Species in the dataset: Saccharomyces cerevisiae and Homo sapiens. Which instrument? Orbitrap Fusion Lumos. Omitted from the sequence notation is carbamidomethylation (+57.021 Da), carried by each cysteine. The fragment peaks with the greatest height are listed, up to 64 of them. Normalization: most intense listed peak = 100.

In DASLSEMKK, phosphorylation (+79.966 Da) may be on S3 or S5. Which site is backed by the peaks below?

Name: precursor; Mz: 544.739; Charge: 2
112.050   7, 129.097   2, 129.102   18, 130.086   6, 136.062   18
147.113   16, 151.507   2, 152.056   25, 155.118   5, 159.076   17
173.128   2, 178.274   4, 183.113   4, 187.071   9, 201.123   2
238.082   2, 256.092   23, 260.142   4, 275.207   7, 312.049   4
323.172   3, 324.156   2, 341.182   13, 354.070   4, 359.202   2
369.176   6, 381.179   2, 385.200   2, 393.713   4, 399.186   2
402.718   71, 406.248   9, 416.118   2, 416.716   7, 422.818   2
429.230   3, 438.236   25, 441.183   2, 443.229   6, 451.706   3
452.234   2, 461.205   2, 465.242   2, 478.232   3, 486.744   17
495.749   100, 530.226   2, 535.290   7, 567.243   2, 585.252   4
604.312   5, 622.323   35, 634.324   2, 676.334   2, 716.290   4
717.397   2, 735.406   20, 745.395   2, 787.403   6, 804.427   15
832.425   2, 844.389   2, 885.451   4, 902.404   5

Site = S3; peptide = DAS[Phospho]LSEMKK. What is seen for b3 at 354.070, y5 at 622.323 and y6 at 735.406 fits S3 and does not fit S5.

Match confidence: 0.99
Peak annotations: y1-H2O 129.102, y1-NH3 130.086, y1 147.113, a2 159.076, internal LS-CO 173.128, internal LS-H2O 183.113, b2 187.071, internal LS 201.123, b3-H3PO4 256.092, internal MK 260.142, y2 275.207, b3 354.070, y6-H2O²⁺ 359.202, b4-H3PO4 369.176, y7-H3PO4²⁺ 402.718, y3 406.248, y8-H3PO4²⁺ 438.236, y7²⁺ 451.706, internal LSEM 461.205, prec-H3PO4²⁺ 495.749, y4 535.290, b6-H3PO4 585.252, y5-H2O 604.312, y5 622.323, b7-H3PO4 716.290, y6-H2O 717.397, y6 735.406, y7-H3PO4 804.427, b8-H3PO4 844.389, y7 902.404